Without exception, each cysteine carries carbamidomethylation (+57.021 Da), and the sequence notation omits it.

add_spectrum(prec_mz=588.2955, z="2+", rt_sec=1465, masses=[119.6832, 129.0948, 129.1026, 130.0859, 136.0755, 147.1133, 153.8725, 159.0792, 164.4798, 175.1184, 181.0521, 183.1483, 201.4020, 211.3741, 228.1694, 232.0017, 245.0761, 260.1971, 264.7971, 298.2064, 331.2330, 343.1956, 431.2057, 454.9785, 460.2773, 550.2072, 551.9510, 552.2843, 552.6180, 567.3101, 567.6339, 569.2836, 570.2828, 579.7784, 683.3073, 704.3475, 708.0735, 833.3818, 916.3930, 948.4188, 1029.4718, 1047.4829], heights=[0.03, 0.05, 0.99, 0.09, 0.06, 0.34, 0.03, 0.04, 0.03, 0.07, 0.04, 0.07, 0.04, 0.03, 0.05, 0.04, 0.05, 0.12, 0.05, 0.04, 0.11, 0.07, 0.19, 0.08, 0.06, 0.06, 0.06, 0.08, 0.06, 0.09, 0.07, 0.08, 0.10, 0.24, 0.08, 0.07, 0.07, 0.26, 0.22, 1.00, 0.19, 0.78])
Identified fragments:
948.4188  y8
129.1026  y1-H2O
1047.4829  y9
147.1133  y1
833.3818  y7
579.7784  prec-NH3 2+
916.3930  b8
1029.4718  b9
260.1971  y2
331.2330  y3
130.0859  y1-NH3
704.3475  y6
343.1956  b3
460.2773  y4
245.0761  internal DE
228.1694  b2
First choice: KVDEDEEALK - 99%
Mods: none | Chemical formula: C49H82N12O21 | Calculated mass: 1174.5717 Da | Precursor error: +4.0 ppm | Matched intensity: 74%

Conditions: The sample was taken from Homo sapiens. Fragmentation technique: HCD.